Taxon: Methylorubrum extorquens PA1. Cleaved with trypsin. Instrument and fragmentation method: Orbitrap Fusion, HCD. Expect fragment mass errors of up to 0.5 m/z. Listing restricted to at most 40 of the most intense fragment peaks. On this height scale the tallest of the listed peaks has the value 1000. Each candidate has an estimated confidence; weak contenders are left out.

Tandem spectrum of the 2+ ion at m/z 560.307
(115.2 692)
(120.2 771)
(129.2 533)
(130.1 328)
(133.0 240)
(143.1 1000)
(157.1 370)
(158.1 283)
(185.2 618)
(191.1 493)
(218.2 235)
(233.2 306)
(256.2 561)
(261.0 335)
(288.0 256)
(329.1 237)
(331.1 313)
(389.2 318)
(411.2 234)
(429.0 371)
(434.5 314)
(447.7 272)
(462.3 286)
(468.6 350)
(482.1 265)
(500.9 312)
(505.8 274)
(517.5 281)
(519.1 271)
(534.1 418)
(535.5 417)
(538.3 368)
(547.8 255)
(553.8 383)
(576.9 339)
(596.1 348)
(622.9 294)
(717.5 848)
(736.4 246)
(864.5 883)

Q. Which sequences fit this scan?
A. (+43.01)-VLFDEAAIAK
Posterior probability: 0.85

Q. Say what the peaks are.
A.
b1: 143.1
y8: 864.5
y7: 717.5
imm. F: 120.2
a1: 115.2
b2: 256.2
y1-H2O: 129.2
y3: 331.1
y2: 218.2

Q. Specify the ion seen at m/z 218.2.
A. m/z: 218.2 | Ion: y2 | Description: the last 2 residues (AK), charge 1+

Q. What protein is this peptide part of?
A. Hypoxanthine phosphoribosyltransferase (hpt, A0A2N9AQD2), residues 35 to 44.